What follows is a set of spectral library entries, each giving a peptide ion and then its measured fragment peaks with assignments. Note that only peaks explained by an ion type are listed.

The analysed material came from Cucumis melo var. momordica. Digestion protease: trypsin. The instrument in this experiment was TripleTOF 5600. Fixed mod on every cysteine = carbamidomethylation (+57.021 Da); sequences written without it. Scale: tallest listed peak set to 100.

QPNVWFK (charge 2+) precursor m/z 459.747
pic 120.082 intensité 27 immonium F | pic 129.102 intensité 7 y1-18 | pic 147.112 intensité 36 y1
pic 159.091 intensité 5 immonium W | pic 208.110 intensité 6 b2-18 | pic 209.090 intensité 14 b2-17
pic 277.153 intensité 4 y2-17 | pic 290.167 intensité 4 y4(2+) | pic 294.183 intensité 40 y2
pic 323.137 intensité 34 b3-17 | pic 334.157 intensité 4 internal-WF | pic 421.217 intensité 9 b4-18
pic 422.207 intensité 18 b4-17 | pic 451.239 intensité 9 parent-17(2+) | pic 463.233 intensité 5 y3-17
pic 480.259 intensité 100 y3 | pic 579.328 intensité 15 y4 | pic 607.294 intensité 12 b5-18
pic 608.286 intensité 24 b5-17 | pic 625.314 intensité 5 b5 | pic 676.341 intensité 3 y5-17
pic 693.364 intensité 27 y5 | pic 754.370 intensité 29 b6-18 | pic 772.385 intensité 4 b6
pic 790.419 intensité 6 y6
Match probability: 99%